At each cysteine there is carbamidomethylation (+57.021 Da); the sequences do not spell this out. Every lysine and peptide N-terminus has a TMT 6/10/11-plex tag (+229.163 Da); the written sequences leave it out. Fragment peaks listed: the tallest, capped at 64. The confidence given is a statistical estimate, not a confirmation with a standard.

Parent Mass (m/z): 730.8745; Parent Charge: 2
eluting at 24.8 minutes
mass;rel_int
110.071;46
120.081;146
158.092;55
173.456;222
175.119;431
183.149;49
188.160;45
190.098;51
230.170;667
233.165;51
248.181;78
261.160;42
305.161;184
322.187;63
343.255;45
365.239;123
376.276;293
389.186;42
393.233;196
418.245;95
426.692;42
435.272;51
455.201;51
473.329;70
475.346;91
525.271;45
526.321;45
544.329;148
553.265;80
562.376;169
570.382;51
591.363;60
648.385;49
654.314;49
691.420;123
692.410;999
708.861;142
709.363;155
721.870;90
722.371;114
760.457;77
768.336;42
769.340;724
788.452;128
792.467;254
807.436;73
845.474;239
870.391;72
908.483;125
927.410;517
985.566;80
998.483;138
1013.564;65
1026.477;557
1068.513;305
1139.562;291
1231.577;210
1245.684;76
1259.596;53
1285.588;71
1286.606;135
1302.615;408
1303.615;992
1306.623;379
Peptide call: YCTDTGVLFR [99%]
Chemical formula: C62[13C]4H102N15[15N]O19S | Calculated monoisotopic mass: 1459.7332 Da | Mass error: +0.8 ppm | Bond coverage: 9 of 9 | Measured neutral mass: 1459.734 Da | Stretches of unproven order: none
Fragment matches:
Imm-F 120.081
y1-NH3 158.092
y1 175.119
cleaved tag 230.170
int. LF-CO 233.165
int. LF 261.160
y2-NH3 305.161
y2 322.187
a1 365.239
b1 393.233
y3-NH3 418.245
y3 435.272
a2 525.271
b2 553.265
y5 591.363
b3 654.314
y6 692.410
precursor-H2O 2+ 721.870
precursor-H2O 2+ M+1 722.371
b4 769.340
y7 807.436
b5 870.391
y8 908.483
b6 927.410
a7 998.483
b7 1026.477
y9 1068.513
b8 1139.562

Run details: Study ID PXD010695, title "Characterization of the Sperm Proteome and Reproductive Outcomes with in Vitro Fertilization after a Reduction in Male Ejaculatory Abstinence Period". Sample from Homo sapiens. Sample conditions: material: sperm from semen; clinical group: normal. Protease: trypsin. Recorded with HCD fragmentation (instrument: Orbitrap Fusion).